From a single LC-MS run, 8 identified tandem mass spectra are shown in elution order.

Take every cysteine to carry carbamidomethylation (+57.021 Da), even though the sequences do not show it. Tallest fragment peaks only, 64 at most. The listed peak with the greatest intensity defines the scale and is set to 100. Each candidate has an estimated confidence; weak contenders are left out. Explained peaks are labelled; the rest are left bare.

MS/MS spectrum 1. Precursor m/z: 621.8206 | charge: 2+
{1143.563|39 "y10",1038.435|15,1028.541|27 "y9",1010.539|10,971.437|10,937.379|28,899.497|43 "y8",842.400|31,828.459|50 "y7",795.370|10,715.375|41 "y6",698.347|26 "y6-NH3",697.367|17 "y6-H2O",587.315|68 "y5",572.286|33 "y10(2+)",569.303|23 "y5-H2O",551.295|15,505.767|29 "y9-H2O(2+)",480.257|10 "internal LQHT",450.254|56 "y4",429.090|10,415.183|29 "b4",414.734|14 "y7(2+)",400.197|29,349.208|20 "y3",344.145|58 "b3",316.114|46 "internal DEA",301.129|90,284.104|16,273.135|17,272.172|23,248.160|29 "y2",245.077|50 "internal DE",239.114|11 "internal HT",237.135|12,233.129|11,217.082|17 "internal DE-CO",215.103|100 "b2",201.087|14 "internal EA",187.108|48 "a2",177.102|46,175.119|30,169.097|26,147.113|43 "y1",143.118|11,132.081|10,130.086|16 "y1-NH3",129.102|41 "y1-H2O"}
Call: VDEALQHTTTK
Reliability: secure, 99%
Theoretical neutral mass: 1241.6252 Da
Protein match: Laminin subunit alpha-2 (LAMA2, P24043)
Organism: Homo sapiens
Neutral mass: 1241.627 Da
Residues the ladder does not order: none

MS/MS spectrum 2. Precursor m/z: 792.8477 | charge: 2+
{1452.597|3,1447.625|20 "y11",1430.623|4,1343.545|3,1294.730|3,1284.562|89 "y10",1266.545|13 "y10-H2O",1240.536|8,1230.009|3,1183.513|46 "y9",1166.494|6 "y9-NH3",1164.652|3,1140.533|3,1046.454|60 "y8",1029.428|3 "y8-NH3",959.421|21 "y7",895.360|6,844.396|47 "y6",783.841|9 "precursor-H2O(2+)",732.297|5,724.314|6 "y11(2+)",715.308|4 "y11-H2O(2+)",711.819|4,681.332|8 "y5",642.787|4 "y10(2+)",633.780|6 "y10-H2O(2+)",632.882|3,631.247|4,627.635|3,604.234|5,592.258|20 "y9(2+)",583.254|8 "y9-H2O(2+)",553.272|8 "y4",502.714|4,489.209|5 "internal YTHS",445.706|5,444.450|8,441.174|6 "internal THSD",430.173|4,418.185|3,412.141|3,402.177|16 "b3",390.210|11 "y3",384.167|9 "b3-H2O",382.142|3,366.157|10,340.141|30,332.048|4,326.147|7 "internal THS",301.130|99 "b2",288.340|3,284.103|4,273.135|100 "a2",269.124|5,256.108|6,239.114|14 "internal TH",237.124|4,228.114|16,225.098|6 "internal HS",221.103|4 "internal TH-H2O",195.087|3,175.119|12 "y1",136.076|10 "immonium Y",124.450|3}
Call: HYTHSDYQYSQR
Reliability: secure, 99%
Theoretical neutral mass: 1583.6753 Da
Protein match: Plakophilin-2 (PKP2, Q99959)
Organism: Homo sapiens
Neutral mass: 1583.681 Da
Residues the ladder does not order: S10-Q11

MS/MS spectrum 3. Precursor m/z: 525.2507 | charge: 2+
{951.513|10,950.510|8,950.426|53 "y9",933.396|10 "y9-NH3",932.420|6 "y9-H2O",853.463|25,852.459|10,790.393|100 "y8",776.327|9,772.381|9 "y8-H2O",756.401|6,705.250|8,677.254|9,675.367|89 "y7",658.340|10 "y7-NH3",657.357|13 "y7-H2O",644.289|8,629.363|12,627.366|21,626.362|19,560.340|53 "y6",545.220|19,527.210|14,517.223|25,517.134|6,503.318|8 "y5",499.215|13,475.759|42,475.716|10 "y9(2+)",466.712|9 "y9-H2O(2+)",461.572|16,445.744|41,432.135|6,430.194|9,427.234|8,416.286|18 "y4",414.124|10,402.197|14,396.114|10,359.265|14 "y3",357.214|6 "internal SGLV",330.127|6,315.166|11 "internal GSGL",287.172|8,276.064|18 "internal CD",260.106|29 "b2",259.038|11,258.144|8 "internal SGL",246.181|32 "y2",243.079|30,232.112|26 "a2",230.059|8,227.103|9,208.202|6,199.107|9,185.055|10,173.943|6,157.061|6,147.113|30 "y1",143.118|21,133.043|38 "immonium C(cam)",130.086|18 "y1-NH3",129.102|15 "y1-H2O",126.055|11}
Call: VCDN[+0.9840]GSGLVK
Reliability: secure, 99%
Theoretical neutral mass: 1048.4859 Da
Neutral mass: 1048.487 Da
Residues the ladder does not order: none

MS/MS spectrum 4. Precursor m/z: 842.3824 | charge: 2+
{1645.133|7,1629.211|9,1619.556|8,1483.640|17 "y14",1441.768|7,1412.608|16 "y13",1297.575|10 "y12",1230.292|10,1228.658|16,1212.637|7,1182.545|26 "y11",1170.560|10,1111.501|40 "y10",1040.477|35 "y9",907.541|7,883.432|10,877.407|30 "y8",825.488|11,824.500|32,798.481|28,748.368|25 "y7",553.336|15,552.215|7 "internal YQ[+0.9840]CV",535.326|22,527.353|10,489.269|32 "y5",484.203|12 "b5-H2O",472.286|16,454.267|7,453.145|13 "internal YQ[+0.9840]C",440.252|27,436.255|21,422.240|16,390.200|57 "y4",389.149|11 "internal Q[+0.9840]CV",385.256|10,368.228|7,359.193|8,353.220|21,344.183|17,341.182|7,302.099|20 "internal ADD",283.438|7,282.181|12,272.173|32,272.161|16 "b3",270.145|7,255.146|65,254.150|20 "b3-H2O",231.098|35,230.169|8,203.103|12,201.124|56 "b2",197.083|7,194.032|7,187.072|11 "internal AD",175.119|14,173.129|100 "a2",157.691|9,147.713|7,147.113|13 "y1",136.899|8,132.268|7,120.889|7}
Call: SLADDAAYQ[+0.9840]CVVGGEK
Reliability: secure, 99%
Theoretical neutral mass: 1682.7458 Da
Protein match: Myosin-binding protein C, cardiac-type (MYBPC3, Q14896)
Organism: Homo sapiens
Neutral mass: 1682.750 Da
Residues the ladder does not order: S1-L2, C10-V11, G13-E15

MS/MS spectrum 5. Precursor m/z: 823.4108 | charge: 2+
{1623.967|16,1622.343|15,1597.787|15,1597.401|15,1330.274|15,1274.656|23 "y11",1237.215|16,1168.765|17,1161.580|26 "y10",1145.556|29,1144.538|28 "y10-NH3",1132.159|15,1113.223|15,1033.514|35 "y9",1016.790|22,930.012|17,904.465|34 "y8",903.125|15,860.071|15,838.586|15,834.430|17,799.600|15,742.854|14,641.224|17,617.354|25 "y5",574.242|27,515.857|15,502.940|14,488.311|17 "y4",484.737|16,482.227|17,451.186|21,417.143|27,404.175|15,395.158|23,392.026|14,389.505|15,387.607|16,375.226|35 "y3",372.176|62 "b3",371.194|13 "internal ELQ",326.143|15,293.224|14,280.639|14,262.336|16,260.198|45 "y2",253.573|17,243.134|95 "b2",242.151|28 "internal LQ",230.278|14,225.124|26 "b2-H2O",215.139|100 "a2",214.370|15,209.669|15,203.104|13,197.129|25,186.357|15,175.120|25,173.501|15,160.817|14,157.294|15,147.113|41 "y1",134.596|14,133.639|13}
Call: LQ[+0.9840]ELQEATDELDLK
Reliability: secure, 98%
Theoretical neutral mass: 1644.8094 Da
Neutral mass: 1644.807 Da
Residues the ladder does not order: L1-Q2, A7-D9

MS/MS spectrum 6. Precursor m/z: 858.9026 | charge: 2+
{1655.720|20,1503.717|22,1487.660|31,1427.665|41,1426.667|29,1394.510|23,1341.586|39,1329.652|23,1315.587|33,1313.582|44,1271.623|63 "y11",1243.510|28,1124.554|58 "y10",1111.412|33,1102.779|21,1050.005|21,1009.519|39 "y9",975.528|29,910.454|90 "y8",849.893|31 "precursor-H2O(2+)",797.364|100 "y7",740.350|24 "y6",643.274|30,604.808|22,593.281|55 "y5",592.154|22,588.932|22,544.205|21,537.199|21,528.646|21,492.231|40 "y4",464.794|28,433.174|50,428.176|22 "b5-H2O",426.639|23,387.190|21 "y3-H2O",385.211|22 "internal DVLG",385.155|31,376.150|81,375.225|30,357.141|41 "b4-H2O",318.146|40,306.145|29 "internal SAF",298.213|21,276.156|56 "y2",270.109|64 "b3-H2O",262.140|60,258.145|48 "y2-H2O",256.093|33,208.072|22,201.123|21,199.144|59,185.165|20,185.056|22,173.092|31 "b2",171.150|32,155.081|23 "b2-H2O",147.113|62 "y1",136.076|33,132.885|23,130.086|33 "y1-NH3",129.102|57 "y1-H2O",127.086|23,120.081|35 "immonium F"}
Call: ATDSAFDVLGFTSEEK
Reliability: secure, 99%
Theoretical neutral mass: 1715.7890 Da
Protein match: Myosin-6 (MYH6, P13533)
Organism: Homo sapiens
Neutral mass: 1715.791 Da
Residues the ladder does not order: A1-T2, D3-A5, S13-E14

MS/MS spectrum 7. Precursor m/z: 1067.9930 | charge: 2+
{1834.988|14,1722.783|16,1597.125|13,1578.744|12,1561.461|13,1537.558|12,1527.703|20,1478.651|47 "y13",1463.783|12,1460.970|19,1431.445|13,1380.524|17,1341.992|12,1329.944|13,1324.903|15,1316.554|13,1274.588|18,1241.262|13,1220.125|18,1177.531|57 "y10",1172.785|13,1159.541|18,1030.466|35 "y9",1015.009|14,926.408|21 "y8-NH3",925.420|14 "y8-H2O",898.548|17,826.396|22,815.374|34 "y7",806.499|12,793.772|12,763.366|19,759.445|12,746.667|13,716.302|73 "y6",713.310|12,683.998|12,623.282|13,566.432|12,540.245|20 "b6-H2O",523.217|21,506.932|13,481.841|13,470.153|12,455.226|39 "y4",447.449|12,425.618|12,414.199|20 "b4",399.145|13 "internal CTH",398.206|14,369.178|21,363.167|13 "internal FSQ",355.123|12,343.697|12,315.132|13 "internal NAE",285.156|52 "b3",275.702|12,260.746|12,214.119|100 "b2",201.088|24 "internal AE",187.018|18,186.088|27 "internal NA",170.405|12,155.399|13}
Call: VNAEGSVDSVFSQVCTHLDA
Reliability: probable, 90%
Theoretical neutral mass: 2133.9637 Da
Protein match: Adenylate kinase isoenzyme 1 (AK1, P00568)
Organism: Homo sapiens
Neutral mass: 2133.971 Da
Residues the ladder does not order: V1-N2, G5-V7, D8-V10, S12-Q13, C15-T16, H17-A20

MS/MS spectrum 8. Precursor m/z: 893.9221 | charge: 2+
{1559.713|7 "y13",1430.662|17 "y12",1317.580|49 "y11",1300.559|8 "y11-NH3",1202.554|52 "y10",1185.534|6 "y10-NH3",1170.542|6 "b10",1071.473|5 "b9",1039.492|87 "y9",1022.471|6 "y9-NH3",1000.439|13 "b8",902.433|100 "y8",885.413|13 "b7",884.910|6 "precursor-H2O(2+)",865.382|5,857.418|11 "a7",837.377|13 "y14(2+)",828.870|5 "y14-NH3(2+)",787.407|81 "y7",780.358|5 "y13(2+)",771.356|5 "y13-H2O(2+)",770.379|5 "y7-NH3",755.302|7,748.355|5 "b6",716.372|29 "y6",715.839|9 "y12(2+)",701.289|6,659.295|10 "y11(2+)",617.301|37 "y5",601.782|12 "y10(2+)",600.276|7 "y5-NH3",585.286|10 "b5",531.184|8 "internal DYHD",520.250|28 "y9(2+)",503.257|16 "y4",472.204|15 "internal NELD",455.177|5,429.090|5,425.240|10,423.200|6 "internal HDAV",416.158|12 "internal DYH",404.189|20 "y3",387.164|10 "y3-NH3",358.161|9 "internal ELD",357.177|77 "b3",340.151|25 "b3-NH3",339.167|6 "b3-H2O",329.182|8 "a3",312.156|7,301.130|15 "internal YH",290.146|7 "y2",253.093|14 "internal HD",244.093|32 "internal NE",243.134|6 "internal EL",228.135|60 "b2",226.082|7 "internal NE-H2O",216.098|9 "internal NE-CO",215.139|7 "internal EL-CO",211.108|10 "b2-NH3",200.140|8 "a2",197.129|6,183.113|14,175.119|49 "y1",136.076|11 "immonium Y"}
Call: LNELDYHDAVNVNDR
Reliability: secure, 99%
Theoretical neutral mass: 1785.8282 Da
Protein match: Alpha-actinin-2 (ACTN2, P35609)
Organism: Homo sapiens
Neutral mass: 1785.830 Da
Residues the ladder does not order: none

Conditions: Sample: Homo sapiens. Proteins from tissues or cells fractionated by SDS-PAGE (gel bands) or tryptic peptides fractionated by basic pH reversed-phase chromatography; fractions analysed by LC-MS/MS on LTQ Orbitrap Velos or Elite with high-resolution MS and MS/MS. The peptide ions were fragmented by HCD.